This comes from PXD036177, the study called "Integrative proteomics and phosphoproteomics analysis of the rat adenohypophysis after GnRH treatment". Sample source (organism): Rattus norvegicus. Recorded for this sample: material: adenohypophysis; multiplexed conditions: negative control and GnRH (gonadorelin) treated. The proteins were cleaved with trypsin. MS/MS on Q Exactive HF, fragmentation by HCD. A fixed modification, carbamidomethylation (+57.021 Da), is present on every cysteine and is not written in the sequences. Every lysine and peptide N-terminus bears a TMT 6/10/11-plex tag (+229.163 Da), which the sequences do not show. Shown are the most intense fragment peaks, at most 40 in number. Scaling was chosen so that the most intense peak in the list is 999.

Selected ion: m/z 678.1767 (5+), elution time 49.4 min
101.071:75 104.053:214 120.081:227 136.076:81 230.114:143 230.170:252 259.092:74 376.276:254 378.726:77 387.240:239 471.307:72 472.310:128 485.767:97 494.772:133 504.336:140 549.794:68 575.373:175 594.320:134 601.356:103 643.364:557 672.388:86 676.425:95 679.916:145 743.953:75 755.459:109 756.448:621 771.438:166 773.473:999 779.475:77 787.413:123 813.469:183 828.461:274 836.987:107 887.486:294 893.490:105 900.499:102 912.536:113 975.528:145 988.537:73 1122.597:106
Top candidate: NIADLMTQAGVEELDAENKIPTAQK
Confidence: near certain, 99%
Close rivals: none
Theoretical neutral mass: 3385.8372 Da; Error: +2.9 ppm; Intensity explained: 69%; Cleavages seen: 12 of 24; Protein: Heat shock factor-binding protein 1 (Hsbp1, Q8K3X8); Location: 51-75; Species: Rattus norvegicus; Observed mass: 3385.847 Da; Stretches of unproven order: N1-D4, Q8-L14, E17-I20
Fragment assignments:
immonium Q	101.071
immonium M	104.053
internal-TQ	230.114
intact tag	230.170
internal-EE	259.092
y1	376.276
y5-NH3^2	378.726
y5^2	387.240
internal-NK	472.310
y2	504.336
y3	575.373
internal-ENK	601.356
b4	643.364
internal-AENK	672.388
y4	676.425
y9^2	743.953
y5-H2O	755.459
b5	756.448
y5	773.473
y10^2	779.475
y11^2	836.987
b6	887.486
b7	988.537
Apparently also in the isolation window: LAPSSQVFFGPALDTVR (3+), giving y7 771.438, b6 813.469, y8 828.461, b7 912.536, y9 975.528, y10 1122.597